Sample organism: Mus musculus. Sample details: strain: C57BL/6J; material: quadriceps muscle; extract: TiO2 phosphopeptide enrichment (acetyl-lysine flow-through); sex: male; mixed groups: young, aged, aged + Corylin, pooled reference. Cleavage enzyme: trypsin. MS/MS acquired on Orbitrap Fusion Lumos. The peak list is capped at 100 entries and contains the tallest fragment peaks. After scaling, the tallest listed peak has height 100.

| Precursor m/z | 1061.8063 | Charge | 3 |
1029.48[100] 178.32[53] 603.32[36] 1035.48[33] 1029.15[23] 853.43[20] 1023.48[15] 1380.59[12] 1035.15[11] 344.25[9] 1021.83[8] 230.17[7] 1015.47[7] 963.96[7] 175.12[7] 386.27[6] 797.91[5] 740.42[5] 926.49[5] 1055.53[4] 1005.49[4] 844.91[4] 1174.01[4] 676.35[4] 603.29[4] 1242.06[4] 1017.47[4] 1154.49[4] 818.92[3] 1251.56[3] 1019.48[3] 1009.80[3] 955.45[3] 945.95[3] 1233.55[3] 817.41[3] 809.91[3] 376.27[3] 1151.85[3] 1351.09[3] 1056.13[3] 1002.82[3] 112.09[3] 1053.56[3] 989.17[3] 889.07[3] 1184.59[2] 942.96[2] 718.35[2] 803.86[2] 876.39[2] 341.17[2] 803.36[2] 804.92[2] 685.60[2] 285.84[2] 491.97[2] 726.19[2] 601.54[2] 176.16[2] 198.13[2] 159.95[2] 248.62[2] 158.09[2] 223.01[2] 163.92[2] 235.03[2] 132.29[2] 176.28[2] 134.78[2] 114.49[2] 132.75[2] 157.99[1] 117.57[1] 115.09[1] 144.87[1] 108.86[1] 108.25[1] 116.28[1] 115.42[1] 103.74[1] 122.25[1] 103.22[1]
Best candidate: [TMT6plex]-RGPAEGEEAGPAERS[Phospho]PEC[Methylthio]STVDGGSQVR (near certain)
Modifications: a TMT 6/10/11-plex tag on the N-terminus, phosphorylation on S15 and methylthio (MMTS) blocking on C18
Formula: C121[13C]4H205N39[15N]O51PS2
Calculated mass: 3182.3961 Da
Precursor mass error: +0.3 ppm
Backbone bonds with an ion: 13 of 27
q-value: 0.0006
Protein: Protein phosphatase 1 regulatory subunit 12C (Ppp1r12c, Q3UMT1)
Protein's organism: Mus musculus
Measured neutral mass: 3182.397 Da
Annotated peaks:
y1+ +R	175.12
y6+	603.32
y7+ +D	718.35
y8+ +V	817.41
y10+ +ST	1005.49
y11+ +C[Methylthio]	1154.49
y13+ +PE	1380.59
b1+ +[TMT6plex]-R	386.27
b5+	740.42
b7+ +GE	926.49
b8+ +E	1055.53
b12++	676.35
b14++ +ER	818.92
y1-NH3+	158.09
y15-H3PO4++	803.36
b14-H2O++	809.91
b15-H3PO4++	853.43
b22-H3PO4++	1242.06
p-H3PO4+++	1029.15
p-NH3+++	1056.13
imm. R-NH3	112.09
tag ion	230.17
y15-H3PO4++ M+1	803.86